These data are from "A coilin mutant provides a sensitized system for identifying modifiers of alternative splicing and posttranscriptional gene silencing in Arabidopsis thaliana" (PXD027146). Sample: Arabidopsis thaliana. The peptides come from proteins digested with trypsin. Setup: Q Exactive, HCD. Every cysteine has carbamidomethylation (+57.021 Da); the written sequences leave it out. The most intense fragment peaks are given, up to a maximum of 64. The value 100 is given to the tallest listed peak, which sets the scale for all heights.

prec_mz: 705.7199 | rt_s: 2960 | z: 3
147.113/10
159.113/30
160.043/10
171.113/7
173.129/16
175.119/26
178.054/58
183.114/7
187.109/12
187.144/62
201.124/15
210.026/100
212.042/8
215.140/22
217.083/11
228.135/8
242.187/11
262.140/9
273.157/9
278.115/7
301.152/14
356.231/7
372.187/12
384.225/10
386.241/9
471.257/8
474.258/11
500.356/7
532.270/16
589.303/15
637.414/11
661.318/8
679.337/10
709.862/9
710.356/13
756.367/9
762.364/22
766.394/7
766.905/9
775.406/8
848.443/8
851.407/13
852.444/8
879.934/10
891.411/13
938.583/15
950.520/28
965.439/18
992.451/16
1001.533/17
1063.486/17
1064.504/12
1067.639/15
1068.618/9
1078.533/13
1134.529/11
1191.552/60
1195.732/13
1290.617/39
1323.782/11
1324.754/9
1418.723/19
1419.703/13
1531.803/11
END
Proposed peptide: LSGGVAVIKVGAATETELEDR
Chance of being right: 0.90
Could also be: none close
Molecular formula: C90H155N25O33; Monoisotopic mass: 2114.1219 Da; Intensity explained: 34%; Backbone bonds with an ion: 14 of 20; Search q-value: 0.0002; Neutral mass: 2114.138 Da
Assignments: 175.119 y1 +R, 532.270 y4 +LED, 661.318 y5 +E, 762.364 y6 +T, 891.411 y7 +E, 992.451 y8 +T, 1063.486 y9 +A, 1134.529 y10 +A, 1191.552 y11 +G, 1290.617 y12 +V, 1418.723 y13 +K, 709.862 y13++, 1531.803 y14 +I, 766.394 y14++, 1001.533 y20++, 201.124 b2 +LS, 183.114 b2-H2O, 173.129 a2, 228.135 internal GVA, 301.152 internal SGGV, 356.231 internal KVGA